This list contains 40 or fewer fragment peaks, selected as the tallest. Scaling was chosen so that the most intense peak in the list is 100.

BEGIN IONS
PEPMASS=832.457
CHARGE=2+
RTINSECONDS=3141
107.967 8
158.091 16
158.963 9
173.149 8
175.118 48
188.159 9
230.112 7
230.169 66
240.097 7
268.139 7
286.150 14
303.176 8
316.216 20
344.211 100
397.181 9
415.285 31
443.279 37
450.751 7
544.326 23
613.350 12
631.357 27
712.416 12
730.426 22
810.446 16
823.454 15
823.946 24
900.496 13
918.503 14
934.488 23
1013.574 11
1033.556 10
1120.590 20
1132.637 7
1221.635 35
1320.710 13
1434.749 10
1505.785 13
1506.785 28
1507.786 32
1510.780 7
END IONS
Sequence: [TMT6plex]-NVTSVTSLTTQQR (prob. 99%)
Formula: C66[13C]4H123N20[15N]O25
Explained intensity: 79%
Cleavages seen: 9 of 12
Protein match: Myb-binding protein 1A (Mybbp1a, Q7TPV4)
Location: 556-568
Precursor neutral mass: 1662.899 Da
Annotation:
y1-NH3: 158.091
y1: 175.118
int(TQ): 230.112
cleaved tag: 230.169
y2-NH3: 286.150
y2: 303.176
a1: 316.216
b1: 344.211
a2: 415.285
b2: 443.279
b3: 544.326
b4-H2O: 613.350
b4: 631.357
b5-H2O: 712.416
b5: 730.426
precursor-H2O++: 823.454
precursor-NH3++: 823.946
b7-H2O: 900.496
b7: 918.503
y8: 934.488
b8-H2O: 1013.574
y9: 1033.556
y10: 1120.590
b9: 1132.637
y11: 1221.635
y12: 1320.710

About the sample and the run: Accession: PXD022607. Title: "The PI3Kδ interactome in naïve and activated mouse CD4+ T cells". The analysed material came from Mus musculus. Sample details: material: CD4+ T cell blasts; extract: streptavidin affinity purification; mixed: p110δ-AviTag vs control pull-down, unstimulated vs TCR-stimulated. Digestion: trypsin. Acquisition: HCD on Q Exactive Plus.